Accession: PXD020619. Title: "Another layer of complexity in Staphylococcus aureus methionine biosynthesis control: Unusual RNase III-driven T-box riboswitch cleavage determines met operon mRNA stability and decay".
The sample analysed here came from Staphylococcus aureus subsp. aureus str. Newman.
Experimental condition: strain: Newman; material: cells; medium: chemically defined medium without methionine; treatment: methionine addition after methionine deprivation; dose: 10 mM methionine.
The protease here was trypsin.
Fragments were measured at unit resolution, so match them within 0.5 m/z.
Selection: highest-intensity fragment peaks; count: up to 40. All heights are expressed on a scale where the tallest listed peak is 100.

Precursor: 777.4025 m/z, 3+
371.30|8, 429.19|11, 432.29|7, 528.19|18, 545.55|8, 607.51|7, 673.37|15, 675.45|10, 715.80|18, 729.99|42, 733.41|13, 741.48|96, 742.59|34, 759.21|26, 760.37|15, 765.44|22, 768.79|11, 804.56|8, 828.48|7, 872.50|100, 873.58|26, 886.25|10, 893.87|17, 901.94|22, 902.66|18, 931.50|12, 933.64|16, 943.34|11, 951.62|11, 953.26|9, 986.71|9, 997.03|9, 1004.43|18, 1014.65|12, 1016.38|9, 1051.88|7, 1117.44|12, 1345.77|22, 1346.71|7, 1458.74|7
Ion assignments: 432.29 y3; 545.55 y4; 741.48 y6; 371.30 y6²⁺; 872.50 y7; 828.48 y14²⁺; 901.94 y15²⁺; 951.62 y16²⁺; 1016.38 y17²⁺; 429.19 b4; 528.19 b5; 675.45 b6; 804.56 b7; 933.64 b8; 1004.43 b9; 1117.44 b10; 1345.77 b12; 673.37 b12²⁺; 1458.74 b13; 729.99 b13²⁺; 742.59 y6+i; 873.58 y7+i; 1346.71 b12+i
Possible identities:
- DALEVFEEAINNIMPVLE(+57.02)VK (confidence 0.50)
- DALEVFEEAINNIMPVLEVK(+57.02) (confidence 0.20)
These differ only in where the modification sits.
Precursor neutral mass: 2329.186 Da